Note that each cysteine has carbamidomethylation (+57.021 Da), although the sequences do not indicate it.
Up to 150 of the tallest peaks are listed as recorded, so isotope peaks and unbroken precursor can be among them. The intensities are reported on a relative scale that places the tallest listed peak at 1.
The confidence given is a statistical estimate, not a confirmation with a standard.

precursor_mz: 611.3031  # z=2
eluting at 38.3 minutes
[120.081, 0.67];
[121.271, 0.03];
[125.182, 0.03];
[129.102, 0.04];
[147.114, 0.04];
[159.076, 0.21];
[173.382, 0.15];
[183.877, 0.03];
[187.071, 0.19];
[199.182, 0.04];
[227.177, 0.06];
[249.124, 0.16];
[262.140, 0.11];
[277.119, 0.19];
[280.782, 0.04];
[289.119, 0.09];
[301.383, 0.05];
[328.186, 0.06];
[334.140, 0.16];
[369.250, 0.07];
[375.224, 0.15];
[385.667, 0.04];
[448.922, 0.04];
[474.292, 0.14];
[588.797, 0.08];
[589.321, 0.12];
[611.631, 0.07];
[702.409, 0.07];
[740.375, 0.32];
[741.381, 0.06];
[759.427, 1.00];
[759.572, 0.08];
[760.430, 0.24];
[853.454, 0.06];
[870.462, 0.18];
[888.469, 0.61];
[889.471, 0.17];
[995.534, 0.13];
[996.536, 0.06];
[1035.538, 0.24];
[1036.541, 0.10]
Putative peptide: DAFEGLDVLDK
Assignment confidence: 0.99
Alternatives: none found
Calculated mass: 1220.5925 Da
Error: -0.7 ppm
Explained intensity: 76%
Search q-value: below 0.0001
From protein: Methionine synthase (metH, A0A0D8FYZ1)
Organism: Ferrimicrobium acidiphilum
Order not fixed by the main ion series: D1-A2
Identified fragments:
m/z 759.427: y7
m/z 120.081: imm. F
m/z 888.469: y8
m/z 1035.538: y9
m/z 760.430: y7 M+1
m/z 159.076: a2
m/z 277.119: int FE
m/z 187.071: b2
m/z 870.462: y8-H2O
m/z 889.471: y8 M+1
m/z 249.124: int FE-CO
m/z 334.140: b3
m/z 375.224: y3
m/z 474.292: y4
m/z 589.321: y5
m/z 262.140: y2
m/z 1036.541: y9 M+1
m/z 702.409: y6
m/z 328.186: int LDV
m/z 147.114: y1
m/z 129.102: y1-H2O

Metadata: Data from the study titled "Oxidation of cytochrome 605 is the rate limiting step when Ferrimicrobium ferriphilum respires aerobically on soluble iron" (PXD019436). Sample from Ferrimicrobium acidiphilum DSM 19497. Experimental condition: strain: DSM 19497; material: cells. The digestion used trypsin. Instrument and fragmentation method: Orbitrap Fusion, HCD.